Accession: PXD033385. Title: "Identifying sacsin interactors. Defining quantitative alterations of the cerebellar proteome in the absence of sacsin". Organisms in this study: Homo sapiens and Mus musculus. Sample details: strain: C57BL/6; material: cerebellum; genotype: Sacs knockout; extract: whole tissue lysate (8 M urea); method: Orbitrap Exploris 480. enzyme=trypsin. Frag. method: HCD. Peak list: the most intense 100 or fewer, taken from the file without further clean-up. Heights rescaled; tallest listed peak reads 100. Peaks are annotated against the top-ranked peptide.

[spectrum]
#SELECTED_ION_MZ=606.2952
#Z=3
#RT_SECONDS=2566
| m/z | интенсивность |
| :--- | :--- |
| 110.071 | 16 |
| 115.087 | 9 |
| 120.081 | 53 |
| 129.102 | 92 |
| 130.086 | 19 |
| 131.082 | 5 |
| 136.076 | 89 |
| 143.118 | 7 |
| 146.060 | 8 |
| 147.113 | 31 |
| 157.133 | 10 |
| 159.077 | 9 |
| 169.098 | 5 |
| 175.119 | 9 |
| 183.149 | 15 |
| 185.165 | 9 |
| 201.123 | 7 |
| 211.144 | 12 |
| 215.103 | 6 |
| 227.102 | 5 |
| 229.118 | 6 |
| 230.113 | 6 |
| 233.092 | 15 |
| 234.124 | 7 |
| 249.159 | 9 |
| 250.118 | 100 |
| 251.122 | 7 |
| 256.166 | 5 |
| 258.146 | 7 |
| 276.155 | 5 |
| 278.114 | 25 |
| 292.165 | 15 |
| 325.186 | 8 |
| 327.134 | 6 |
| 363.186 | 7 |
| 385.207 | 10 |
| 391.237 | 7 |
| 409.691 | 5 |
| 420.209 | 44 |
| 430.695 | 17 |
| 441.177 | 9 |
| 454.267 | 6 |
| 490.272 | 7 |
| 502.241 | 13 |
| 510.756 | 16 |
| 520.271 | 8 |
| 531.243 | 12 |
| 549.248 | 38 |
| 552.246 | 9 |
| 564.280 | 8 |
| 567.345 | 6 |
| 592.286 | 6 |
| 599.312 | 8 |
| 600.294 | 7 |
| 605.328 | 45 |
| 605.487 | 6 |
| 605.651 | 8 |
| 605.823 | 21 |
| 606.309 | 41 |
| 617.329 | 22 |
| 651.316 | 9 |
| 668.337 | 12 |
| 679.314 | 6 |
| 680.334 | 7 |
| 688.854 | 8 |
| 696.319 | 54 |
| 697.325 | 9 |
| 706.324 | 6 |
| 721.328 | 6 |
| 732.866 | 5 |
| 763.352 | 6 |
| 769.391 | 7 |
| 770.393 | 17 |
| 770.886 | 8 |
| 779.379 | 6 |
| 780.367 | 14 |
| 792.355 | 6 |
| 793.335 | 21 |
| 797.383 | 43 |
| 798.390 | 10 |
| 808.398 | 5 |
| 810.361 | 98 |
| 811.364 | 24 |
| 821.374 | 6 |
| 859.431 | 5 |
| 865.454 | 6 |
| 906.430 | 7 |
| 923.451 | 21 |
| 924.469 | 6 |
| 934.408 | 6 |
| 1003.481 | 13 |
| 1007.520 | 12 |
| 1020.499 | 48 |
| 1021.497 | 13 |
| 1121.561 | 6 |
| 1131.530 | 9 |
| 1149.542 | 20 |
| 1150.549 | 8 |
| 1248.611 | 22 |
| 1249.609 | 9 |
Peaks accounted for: 147.113 is y1 +K, 276.155 is y2 +E, 363.186 is y3 +S, 420.209 is y4 +G, 549.248 is y5 +E, 696.319 is y6 +F, 810.361 is y7 +N, 923.451 is y8 +L, 1020.499 is y9 +P, 510.756 is y9++, 1149.542 is y10 +E, 1248.611 is y11 +V, 688.854 is y12++ +K, 770.393 is y13++ +Y, 278.114 is b2 +NY, 441.177 is b3 +Y, 668.337 is b5 +KV, 797.383 is b6 +E, 1007.520 is b8 +PL, 1121.561 is b9 +N, 129.102 is y1-H2O, 130.086 is y1-NH3, 258.146 is y2-H2O, 531.243 is y5-H2O, 792.355 is y7-H2O, 793.335 is y7-NH3, 1003.481 is y9-NH3, 502.241 is y9-NH3++, 1131.530 is y10-H2O, 552.246 is b4-NH3, 651.316 is b5-NH3, 779.379 is b6-H2O, 250.118 is a2, 769.391 is a6, 600.294 is parent-H2O+++, 183.149 is internal-PL-CO, 201.123 is internal-VE-CO, 211.144 is internal-PL, 227.102 is internal-EP, 229.118 is internal-VE, 292.165 is internal-YK, 325.186 is internal-PLN, 327.134 is internal-YY, 391.237 is internal-YKV, 454.267 is internal-KVEP, 120.081 is immonium F, 136.076 is immonium Y, 251.122 is a2 isotope, 697.325 is y6 isotope, 798.390 is b6 isotope, 811.364 is y7 isotope, 1021.497 is y9 isotope, 1150.549 is y10 isotope, 1249.609 is y11 isotope
What it could be:
1. NYYKVEPLNFEGSEK (high)
Error: -2.3 ppm
Explained intensity: 72%
Backbone bonds with an ion: 13 of 14
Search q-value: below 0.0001
Protein's organism: Mus musculus
Order taken from the database: N1-Y2